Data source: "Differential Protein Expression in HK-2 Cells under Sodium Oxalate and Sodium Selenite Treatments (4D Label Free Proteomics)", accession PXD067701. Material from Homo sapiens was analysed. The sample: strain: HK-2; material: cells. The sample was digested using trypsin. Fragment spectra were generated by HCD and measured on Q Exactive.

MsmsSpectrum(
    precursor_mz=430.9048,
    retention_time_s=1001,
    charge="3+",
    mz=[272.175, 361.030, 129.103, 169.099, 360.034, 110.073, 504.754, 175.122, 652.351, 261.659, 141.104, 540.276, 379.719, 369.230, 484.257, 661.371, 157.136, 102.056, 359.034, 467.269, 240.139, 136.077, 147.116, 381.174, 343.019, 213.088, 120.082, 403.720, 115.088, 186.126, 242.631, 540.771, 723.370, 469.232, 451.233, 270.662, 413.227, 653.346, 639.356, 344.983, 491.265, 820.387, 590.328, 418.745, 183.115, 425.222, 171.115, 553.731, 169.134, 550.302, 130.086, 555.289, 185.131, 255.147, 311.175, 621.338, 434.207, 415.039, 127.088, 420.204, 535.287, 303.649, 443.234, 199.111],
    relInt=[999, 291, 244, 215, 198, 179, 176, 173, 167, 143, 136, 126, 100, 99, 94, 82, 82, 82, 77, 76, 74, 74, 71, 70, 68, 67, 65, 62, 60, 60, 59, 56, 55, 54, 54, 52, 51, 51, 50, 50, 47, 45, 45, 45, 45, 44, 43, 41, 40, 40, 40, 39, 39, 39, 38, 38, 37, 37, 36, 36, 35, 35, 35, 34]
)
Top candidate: EKNPVAPAPDPR (very strong)
Mods: none | Monoisotopic mass: 1289.6728 Da | Mass error: +15.3 ppm | Bond coverage: 6 of 11 | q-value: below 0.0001 | From protein: Small subunit processome component 20 homolog (UTP20, O75691) | Protein positions: 2041-2052 | Protein's organism: Homo sapiens | Neutral mass: 1289.693 Da | Stretches of unproven order: E1-V5, P9-D10
Peak identities: 102.056 -> a1, 175.122 -> y1, 240.139 -> b2-H2O, 242.631 -> y4++, 255.147 -> y2-NH3, 272.175 -> y2, 311.175 -> b6-H2O++, 425.222 -> parent-NH3+++, 451.233 -> b4-H2O, 484.257 -> y4, 550.302 -> b5-H2O, 555.289 -> y5, 621.338 -> b6-H2O, 639.356 -> b6, 652.351 -> y6, 723.370 -> y7